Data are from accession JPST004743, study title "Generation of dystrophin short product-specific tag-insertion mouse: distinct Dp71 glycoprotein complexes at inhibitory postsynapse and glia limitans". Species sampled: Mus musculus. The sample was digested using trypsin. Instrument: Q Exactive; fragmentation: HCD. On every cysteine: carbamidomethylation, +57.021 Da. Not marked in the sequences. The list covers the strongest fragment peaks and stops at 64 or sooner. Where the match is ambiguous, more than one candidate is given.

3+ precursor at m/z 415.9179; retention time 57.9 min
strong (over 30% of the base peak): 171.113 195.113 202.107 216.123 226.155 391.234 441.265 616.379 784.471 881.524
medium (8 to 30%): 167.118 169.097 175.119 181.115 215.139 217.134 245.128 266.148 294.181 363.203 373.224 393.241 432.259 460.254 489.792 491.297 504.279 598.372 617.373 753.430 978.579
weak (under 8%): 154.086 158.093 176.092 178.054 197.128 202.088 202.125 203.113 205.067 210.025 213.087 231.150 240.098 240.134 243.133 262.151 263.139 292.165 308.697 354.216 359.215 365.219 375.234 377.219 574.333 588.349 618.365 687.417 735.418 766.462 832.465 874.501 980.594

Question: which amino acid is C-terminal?
Lysine, written K.

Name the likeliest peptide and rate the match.
VAPPPPAPKPFK (99%)

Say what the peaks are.
m/z 294.181: y2
m/z 391.234: y3
m/z 616.379: y5
m/z 308.697: y5++
m/z 687.417: y6
m/z 784.471: y7
m/z 881.524: y8
m/z 441.265: y8++
m/z 978.579: y9
m/z 489.792: y9++
m/z 359.215: y10+++
m/z 171.113: b2
m/z 365.219: b4
m/z 373.224: y3-H2O
m/z 266.148: internal APP
m/z 292.165: internal PPP
m/z 363.203: internal APPP
m/z 460.254: internal PPPPA
m/z 491.297: internal PPAPK
m/z 588.349: internal PPPAPK